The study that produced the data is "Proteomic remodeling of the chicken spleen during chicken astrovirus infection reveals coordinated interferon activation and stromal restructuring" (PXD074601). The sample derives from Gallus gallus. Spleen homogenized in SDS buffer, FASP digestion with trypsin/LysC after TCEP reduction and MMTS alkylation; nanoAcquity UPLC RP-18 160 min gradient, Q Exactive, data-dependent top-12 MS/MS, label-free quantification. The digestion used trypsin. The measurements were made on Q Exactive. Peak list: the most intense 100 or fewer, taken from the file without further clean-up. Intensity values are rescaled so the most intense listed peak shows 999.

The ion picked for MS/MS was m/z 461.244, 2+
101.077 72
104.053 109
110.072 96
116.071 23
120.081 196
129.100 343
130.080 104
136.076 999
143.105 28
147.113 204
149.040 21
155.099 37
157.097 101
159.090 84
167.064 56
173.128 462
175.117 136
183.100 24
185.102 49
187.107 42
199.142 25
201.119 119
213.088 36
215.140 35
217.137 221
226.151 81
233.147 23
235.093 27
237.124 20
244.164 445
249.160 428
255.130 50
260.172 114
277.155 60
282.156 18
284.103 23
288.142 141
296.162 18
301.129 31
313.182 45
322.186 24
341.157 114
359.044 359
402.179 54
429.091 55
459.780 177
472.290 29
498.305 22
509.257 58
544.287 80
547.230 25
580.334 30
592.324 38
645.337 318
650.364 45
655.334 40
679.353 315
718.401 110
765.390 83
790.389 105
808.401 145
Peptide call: LYTWNPK (prob. 98%)
PTMs: none; Formula: C45H64N10O11; Theoretical neutral mass: 920.4756 Da; Share of listed intensity explained: 40%; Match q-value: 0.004; Protein match: Cytoplasmic aconitate hydratase (ACO1, Q90875); Protein positions: 633-639; Neutral mass: 920.473 Da; Order not shown by the fragments: W4-N5
Assignments:
- y1, 147.113
- y2, 244.164
- y4, 544.287
- y5, 645.337
- y6, 808.401
- b2, 277.155
- y6-H2O, 790.389
- a2, 249.160
- int TWN, 402.179
- immonium Y, 136.076
- immonium W, 159.090